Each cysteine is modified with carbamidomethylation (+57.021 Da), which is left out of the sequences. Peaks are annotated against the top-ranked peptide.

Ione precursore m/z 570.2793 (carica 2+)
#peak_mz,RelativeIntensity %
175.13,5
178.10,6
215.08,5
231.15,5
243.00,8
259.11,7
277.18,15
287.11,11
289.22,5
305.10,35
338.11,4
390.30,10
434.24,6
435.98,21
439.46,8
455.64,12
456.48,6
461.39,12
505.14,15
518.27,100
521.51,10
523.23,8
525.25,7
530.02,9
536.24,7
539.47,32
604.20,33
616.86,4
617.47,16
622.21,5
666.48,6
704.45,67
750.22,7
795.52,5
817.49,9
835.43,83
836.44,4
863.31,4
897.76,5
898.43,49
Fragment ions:
- y5+, 518.27
- y8+, 835.43
- y7+, 704.45
- b2+, 305.10
- b5-H2O+, 604.20
- b3+, 435.98
- y6+, 617.47
- b4-H2O+, 505.14
- a2+, 277.18
- y4+, 461.39
- b2-H2O+, 287.11
- y3+, 390.30
- y8-H2O+, 817.49
- b4+, 523.23
- b7+, 750.22
- a1+, 178.10
- y2+, 289.22
- b5+, 622.21
- y1+, 175.13
- y8+ iso1, 836.44
Interpretation: (+42.01)-YVMSVGATNR
Conf.: probable
Modified residues: acetylation on the N-terminus | Molecular formula: C48H78N14O16S | Calculated monoisotopic mass: 1138.5441 Da | Cleavages seen: 8 of 9 | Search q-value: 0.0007 | From protein: Cell wall-associated protease (wprA, P54423) | Precursor neutral mass: 1138.544 Da | Order not fixed by the main ion series: Y1-V2

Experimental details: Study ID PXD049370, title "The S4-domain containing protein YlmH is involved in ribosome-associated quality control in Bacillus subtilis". Organism of origin: Bacillus subtilis subsp. subtilis str. 168. For digestion, trypsin was used. The instrument in this experiment was Q Exactive Plus. The fragment scans are low resolution (about ±0.5 m/z).